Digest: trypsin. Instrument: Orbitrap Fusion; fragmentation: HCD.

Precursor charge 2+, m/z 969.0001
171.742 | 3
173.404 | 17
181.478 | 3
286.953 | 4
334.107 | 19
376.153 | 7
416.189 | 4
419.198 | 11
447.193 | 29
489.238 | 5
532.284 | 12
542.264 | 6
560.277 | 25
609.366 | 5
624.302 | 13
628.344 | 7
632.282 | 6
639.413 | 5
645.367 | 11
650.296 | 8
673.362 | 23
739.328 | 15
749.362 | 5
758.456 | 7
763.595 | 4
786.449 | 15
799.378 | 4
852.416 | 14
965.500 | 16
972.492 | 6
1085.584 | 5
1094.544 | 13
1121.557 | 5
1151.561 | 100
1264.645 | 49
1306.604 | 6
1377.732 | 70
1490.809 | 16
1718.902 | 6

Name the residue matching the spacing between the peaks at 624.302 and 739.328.
Observed difference: 115.026. Matching residue: aspartate (D). Residue mass: 115.027.

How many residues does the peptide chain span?
A total of 18 residues.

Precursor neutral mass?
Mass (neutral) 1935.986 Da, computed as (m/z − 1.00728) × 2.

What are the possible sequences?
AM[+15.9949]DLILLGELIDGSDAFK [confident, 99%]

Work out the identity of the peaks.
y6 (624.302), y7 (739.328), y8 (852.416), y9 (965.500), y10 (1094.544), y11 (1151.561), y12 (1264.645), y13 (1377.732), y14 (1490.809), y16 (1718.902), b3 (334.107), b4 (447.193), b5 (560.277), b6 (673.362), b7 (786.449), b10 (1085.584), b5-H2O (542.264), b6-CH4SO (609.366), a4 (419.198), a5 (532.284), a6 (645.367), a7 (758.456), internal M[+15.9949]DL (376.153), internal M[+15.9949]DLI (489.238)

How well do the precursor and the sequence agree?
The error is -0.4 ppm, given a calculated m/z of 969.0004.